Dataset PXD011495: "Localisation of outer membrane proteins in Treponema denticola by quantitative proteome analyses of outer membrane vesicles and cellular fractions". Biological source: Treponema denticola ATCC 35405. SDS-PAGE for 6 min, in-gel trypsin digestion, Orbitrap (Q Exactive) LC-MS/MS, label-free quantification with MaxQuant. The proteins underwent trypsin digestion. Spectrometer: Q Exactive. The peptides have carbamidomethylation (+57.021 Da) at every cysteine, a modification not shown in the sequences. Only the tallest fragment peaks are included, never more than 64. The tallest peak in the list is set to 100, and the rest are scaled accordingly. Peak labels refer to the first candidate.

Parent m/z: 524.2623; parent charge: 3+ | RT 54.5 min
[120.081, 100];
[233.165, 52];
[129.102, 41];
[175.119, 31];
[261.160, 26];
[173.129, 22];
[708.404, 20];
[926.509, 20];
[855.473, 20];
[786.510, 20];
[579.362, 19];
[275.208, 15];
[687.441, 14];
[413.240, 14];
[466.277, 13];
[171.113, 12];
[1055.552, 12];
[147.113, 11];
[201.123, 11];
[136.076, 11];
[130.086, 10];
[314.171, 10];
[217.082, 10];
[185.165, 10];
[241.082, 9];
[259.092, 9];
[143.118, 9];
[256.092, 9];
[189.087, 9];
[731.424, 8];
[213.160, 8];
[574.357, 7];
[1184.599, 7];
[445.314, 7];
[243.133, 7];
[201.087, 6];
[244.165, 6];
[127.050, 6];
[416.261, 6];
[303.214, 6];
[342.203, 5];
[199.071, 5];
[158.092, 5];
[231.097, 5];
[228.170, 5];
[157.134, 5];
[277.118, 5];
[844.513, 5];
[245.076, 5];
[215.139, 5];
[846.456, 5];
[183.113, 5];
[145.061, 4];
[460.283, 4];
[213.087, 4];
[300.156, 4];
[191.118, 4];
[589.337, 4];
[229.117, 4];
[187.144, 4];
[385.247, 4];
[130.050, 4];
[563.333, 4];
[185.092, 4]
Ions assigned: 120.08 immonium F; 136.08 immonium Y; 143.12 a2; 158.09 y1-NH3; 171.11 b2; 175.12 y1; 303.21 y2; 466.28 y3; 579.36 y4; 708.40 y5; 855.47 y6; 926.51 y7; 1055.55 y8; 1184.60 y9
Peptide call: LGSEEEAFELYKR
Confidence: 0.99
Mods: none; Monoisotopic mass: 1569.7675 Da; Explained intensity: 38%; Measured neutral mass: 1569.765 Da
Likely co-fragmented peptide: FLVLEAVKK/2 at m/z 523.83, with 147.11 y1; 261.16 b2; 275.21 y2; 445.31 y4; 574.36 y5; 687.44 y6; 786.51 y7